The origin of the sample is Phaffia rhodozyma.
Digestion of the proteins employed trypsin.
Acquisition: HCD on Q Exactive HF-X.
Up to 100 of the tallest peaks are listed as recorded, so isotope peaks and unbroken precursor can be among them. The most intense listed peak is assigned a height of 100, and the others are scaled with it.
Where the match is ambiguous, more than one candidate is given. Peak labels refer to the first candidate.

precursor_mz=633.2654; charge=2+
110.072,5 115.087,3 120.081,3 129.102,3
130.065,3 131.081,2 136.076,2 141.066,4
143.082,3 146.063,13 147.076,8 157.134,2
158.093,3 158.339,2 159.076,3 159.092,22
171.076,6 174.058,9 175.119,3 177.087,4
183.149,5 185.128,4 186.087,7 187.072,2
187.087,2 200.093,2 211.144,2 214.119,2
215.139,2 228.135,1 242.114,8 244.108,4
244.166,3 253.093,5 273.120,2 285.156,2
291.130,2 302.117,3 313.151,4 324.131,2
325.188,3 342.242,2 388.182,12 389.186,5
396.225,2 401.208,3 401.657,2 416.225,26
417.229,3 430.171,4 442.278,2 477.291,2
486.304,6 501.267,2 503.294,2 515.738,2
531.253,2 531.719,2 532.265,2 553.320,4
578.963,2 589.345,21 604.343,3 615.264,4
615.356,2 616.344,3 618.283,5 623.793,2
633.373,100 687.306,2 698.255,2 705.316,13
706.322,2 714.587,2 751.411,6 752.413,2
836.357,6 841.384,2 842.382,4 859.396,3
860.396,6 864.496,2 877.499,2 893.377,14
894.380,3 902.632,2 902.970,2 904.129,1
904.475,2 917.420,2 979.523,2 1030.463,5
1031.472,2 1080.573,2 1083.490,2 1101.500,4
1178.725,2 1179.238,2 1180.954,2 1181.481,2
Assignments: 175.12 y1, 416.23 y4, 531.25 y5, 618.28 y6, 705.32 y7, 836.36 y8, 893.38 y9, 187.07 b2, 430.17 b4, 158.09 y1-NH3, 687.31 y7-H2O, 531.72 y10-NH3++, 159.08 a2, 242.11 internal-PSG, 159.09 Imm-W, 417.23 y4 isotope, 706.32 y7 isotope, 894.38 y9 isotope
Call: ADWGMSSDPSGR
Conf.: 0.99
Chemical formula: C51H76N16O20S
Theoretical neutral mass: 1264.5142 Da
Share of listed intensity explained: 25%
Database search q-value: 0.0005
Taxon: Phaffia rhodozyma
Measured neutral mass: 1264.516 Da